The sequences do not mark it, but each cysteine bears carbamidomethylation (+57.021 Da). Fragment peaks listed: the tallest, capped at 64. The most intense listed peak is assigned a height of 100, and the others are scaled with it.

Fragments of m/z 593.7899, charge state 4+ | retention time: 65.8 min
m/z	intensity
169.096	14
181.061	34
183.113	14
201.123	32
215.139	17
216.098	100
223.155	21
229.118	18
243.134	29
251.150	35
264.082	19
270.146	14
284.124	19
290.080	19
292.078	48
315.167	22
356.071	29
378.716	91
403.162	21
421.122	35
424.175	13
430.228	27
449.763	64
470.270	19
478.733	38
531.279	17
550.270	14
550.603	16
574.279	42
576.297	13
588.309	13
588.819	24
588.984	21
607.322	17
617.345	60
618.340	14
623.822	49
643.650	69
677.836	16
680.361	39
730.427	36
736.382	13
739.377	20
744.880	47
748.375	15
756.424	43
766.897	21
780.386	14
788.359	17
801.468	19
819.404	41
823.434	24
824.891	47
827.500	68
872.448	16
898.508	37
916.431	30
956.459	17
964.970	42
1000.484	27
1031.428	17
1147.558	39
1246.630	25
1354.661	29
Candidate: SQVEPADYKPDEDPALFHSVK (prob. 99%)
Precursor error: -1.1 ppm
Explained intensity: 32%
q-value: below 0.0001
Peak assignments:
216.098	b2+
643.650	y17+++
449.763	y8++
617.345	y5+
964.970	y17++
898.508	y8+
730.427	y6+
916.431	y16++
1354.661	y12+
1000.484	b9-H2O+
315.167	b3+
284.124	int(PAD)
801.468	y7+
470.270	y4+
956.459	y17-NH3++
677.836	y12++

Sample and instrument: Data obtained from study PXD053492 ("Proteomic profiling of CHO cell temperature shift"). Source species: Cricetulus griseus. Recorded for this sample: strain: CHO-K1 (monoclonal antibody producing); material: cells; medium: SFM-II; treatment: 37 °C (no shift). Protease used: trypsin. The instrument was Orbitrap Eclipse, and the fragmentation method was HCD.